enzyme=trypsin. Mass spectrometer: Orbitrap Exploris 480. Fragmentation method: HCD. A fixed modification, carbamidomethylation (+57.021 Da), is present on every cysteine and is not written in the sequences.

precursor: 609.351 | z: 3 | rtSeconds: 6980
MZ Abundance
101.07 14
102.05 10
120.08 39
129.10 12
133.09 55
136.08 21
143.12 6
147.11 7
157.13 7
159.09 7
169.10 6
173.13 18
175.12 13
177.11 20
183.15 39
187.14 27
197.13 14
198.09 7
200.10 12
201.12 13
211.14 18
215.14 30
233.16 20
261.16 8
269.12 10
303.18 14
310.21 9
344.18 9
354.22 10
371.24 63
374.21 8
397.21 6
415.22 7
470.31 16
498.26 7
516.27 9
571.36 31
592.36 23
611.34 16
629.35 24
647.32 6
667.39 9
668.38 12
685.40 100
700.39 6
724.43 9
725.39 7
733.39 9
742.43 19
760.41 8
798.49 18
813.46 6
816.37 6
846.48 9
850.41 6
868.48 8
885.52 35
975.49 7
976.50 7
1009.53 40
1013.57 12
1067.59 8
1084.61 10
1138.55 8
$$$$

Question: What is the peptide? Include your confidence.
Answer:
1) ITLETAIAQSINTVPVR (confidence 99%)

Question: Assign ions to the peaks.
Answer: immonium Q (101.07); immonium E (102.05); int(SI-CO) (173.13); y1 (175.12); a2 (187.14); b2-H2O (197.13); int(AQ) (200.10); int(SI) (201.12); b2 (215.14); b3-H2O (310.21); int(TLE) (344.18); y3-NH3 (354.22); y3 (371.24); int(LETA) (415.22); y4 (470.31); y5 (571.36); b6-H2O (611.34); b6 (629.35); y6-H2O (667.39); y6-NH3 (668.38); y6 (685.40); b7-H2O (724.43); b7 (742.43); y7 (798.49); b8 (813.46); y8-NH3 (868.48); y8 (885.52); y9 (1013.57); y10-NH3 (1067.59); y10 (1084.61)